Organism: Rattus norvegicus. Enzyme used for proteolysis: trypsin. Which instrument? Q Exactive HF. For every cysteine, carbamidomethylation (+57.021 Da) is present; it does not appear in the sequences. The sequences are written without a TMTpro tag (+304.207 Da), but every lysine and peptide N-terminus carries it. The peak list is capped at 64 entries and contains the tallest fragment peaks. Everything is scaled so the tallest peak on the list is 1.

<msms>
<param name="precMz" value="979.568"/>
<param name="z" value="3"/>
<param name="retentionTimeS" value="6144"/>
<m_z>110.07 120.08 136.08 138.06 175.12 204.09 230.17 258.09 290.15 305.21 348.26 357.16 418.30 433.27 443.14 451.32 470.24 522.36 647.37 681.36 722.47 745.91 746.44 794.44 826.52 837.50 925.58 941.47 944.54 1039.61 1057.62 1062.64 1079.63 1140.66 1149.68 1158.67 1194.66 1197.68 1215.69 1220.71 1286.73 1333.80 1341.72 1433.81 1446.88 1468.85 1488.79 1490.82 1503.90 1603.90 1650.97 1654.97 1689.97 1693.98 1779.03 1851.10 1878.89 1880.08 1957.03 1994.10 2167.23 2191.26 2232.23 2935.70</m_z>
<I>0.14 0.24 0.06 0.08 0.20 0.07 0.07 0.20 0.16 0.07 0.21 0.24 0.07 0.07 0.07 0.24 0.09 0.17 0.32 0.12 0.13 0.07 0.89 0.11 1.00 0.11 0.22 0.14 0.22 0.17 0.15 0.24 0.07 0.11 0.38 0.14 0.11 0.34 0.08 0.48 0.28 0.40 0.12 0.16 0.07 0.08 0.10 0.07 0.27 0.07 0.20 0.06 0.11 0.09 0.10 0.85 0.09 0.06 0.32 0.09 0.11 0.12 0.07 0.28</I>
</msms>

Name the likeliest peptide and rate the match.
1. QVDVPTLTGAFGILASHVPTLQVLR	99%

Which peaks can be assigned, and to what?
imm. H: 110.07
imm. F: 120.08
y1: 175.12
tag ion: 305.21
b1: 433.27
b3: 647.37
b4: 746.44
y7: 826.52
y8: 925.58
b6: 944.54
b7-H2O: 1039.61
b7: 1057.62
y9: 1062.64
b8-H2O: 1140.66
y10: 1149.68
b8: 1158.67
b9-H2O: 1197.68
b9: 1215.69
y11: 1220.71
b10: 1286.73
y12: 1333.80
b11: 1433.81
y13: 1446.88
p²⁺: 1468.85
b12: 1490.82
y14: 1503.90
b13: 1603.90
y15: 1650.97
y17: 1779.03
y18: 1880.08
b17-H2O: 1994.10
y21: 2191.26

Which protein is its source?
ATP synthase F(1) complex subunit delta, mitochondrial (Atp5f1d, P35434), residues 57 to 81 (not unique: other genes encoding it, 1).

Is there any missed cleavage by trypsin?
There are none.